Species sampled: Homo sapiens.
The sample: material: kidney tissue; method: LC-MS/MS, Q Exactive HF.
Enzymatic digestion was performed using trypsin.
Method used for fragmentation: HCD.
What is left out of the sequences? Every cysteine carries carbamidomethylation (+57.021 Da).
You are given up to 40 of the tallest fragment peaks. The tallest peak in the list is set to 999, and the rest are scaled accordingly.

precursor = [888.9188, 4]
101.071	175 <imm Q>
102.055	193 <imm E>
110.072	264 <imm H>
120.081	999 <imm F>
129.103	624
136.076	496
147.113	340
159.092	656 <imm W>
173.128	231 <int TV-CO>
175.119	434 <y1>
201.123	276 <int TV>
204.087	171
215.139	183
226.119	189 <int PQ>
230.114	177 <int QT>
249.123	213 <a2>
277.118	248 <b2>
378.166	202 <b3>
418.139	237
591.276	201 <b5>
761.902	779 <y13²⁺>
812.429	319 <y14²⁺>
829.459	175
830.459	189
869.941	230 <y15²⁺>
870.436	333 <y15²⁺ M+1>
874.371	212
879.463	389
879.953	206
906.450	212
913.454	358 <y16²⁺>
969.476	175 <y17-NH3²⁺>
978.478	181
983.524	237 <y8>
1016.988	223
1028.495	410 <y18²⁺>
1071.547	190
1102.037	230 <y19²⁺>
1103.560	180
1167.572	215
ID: FETVNPNSTSSWFTESDTPQTNVTHVTQLER [0.90]
Mods: none
Elemental formula: C153H230N42O56
Calculated monoisotopic mass: 3551.6441 Da
Mass error: +0.6 ppm
Explained intensity: 63%
Protein: Mitogen-activated protein kinase kinase kinase kinase 3 (MAP4K3, Q8IVH8)
Location: 754-784
Organism: Homo sapiens
Stretches of unproven order: F1-E2, V4-N5, P6-W12, T14-E15, P19-V23, T24-E30